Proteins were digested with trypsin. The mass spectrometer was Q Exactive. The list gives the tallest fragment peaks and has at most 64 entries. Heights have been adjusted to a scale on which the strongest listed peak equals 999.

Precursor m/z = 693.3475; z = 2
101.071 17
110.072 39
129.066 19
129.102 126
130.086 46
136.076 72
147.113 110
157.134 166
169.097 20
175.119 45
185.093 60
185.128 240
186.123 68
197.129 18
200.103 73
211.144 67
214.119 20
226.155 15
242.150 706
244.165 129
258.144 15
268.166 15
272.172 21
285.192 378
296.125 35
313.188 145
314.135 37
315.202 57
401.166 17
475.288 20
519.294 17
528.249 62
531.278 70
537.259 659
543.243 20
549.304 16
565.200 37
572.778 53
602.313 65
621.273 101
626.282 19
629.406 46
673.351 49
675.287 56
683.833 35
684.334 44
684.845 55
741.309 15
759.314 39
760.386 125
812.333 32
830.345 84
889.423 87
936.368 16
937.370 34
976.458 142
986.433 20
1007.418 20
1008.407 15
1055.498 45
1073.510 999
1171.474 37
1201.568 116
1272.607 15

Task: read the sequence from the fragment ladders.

Precursor (2+) at m/z 693.3475: neutral mass 1384.680 Da.

y series, C-terminal end first, starting from the mass of water plus a proton (19.018):
y1 147.113: +128.095 = K
y2 244.165: +97.052 = P
y3 315.202: +71.037 = A
y5 531.278: +216.076 = possibly D + T, or E + S
y6 602.313: +71.035 = A
y7 673.351: +71.038 = A
y8 760.386: +87.035 = S
y9 889.423: +129.037 = E
y10 976.458: +87.035 = S
y11 1073.510: +97.052 = P
y(n) 1201.568: +128.058 = possibly Q, or A + G
y(n) 1272.607: +71.039 = A
Delta (MH+ - last y): 113.08 = L/I

From a start of one proton (1.007), the b ions read from the N-terminal end:
b2 185.128: +184.121 = possibly A + L/I
b3 242.150: +57.022 = G
b4 313.188: +71.038 = A

From these steps alone: LAGAPSESAA{216.076}APK. L is written for L/I.

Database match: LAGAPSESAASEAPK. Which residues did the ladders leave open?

216.076 Da is SE, whose residues add up to 216.075.
The whole peptide comes to 1384.683 Da, against 1384.680 measured.

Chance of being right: 99%
Fragment matches: 101.071 -> internal AG-CO, 129.066 -> internal AG, 129.102 -> y1-H2O, 130.086 -> y1-NH3, 147.113 -> y1, 157.134 -> a2, 169.097 -> internal AP, 185.093 -> internal PS, 185.128 -> b2, 200.103 -> internal AGA, 226.155 -> y2-H2O, 242.150 -> b3, 244.165 -> y2, 285.192 -> a4, 296.125 -> internal PSE-H2O, 313.188 -> b4, 314.135 -> internal PSE, 315.202 -> y3, 401.166 -> internal PSES, 528.249 -> y11-H2O++, 531.278 -> y5, 537.259 -> y11++, 543.243 -> internal PSESAA, 572.778 -> y12++, 602.313 -> y6, 673.351 -> y7, 760.386 -> y8, 889.423 -> y9, 976.458 -> y10, 1055.498 -> y11-H2O, 1073.510 -> y11, 1201.568 -> y13, 1272.607 -> y14